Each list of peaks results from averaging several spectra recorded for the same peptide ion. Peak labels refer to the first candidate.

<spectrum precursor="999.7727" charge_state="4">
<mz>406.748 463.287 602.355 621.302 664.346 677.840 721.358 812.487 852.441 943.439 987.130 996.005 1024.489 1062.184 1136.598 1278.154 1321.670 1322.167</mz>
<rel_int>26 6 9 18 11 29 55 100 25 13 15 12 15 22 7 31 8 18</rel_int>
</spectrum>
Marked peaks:
- 602.355: y6
- 812.487: y8
- 406.748: y8^2
- 463.287: y9^2
- 1136.598: y20^2
- 1278.154: y22^2
- 852.441: y22^3
- 1321.670: y23^2
- 943.439: b8
- 621.302: b11^2
- 677.840: b12^2
- 721.358: b13^2
- 1024.489: b26^3
- 1062.184: b27^3
- 1322.167: y23^2 iso1
Rank 1: TALHDLYELQGLSPWYDNLC(cam)RPVTDLLPIIASGVR
How sure: fairly confident
Formula: C181H283N47O53S | Monoisotopic mass: 3995.0615 Da | Share of listed intensity explained: 91% | Order not fixed by the main ion series: T1-E8, L9-G11, P14-W15, Y16-L26, P28-I29, I30-R35

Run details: The sample analysed here came from Zea mays. The method of fragmentation was CID.